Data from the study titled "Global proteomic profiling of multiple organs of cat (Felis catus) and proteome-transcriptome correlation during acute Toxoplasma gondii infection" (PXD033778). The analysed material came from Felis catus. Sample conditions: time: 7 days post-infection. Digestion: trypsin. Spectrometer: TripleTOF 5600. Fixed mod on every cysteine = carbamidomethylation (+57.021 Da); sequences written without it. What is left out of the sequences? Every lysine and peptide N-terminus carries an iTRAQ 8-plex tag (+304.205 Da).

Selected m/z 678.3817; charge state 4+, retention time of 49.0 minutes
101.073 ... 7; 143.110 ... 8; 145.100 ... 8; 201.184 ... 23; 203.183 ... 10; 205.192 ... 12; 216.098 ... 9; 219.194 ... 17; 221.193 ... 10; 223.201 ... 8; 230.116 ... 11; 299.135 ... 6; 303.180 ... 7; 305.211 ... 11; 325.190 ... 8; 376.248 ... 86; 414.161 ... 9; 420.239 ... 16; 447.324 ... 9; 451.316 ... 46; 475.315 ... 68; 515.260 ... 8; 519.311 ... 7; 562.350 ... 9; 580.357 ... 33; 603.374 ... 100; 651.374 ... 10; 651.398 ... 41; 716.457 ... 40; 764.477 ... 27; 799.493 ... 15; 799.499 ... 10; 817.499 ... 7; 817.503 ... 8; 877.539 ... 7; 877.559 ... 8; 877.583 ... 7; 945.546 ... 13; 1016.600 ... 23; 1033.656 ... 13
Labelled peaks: 451.316 = y1 +K | 580.357 = y2 +E | 651.398 = y3 +A | 764.477 = y4 +L | 877.559 = y5 +L | 1033.656 = y7 +GV | 376.248 = b1 +A | 475.315 = b2 +V | 603.374 = b3 +Q | 716.457 = b4 +L | 817.503 = b5 +T | 1016.600 = b7 +QA | 562.350 = y2-H2O | 799.499 = b5-H2O | 447.324 = a2 | 216.098 = int TN | 305.211 = tag ion
Putative peptide: AVQLTQAMDTNTVGVLLAEK
Est. probability: 99%
Chemical formula: C104[13C]14H204N30[15N]2O37S | Monoisotopic mass: 2709.5196 Da | Measured neutral mass: 2709.498 Da | Stretches of unproven order: Q6-A7, M8-V13, G14-V15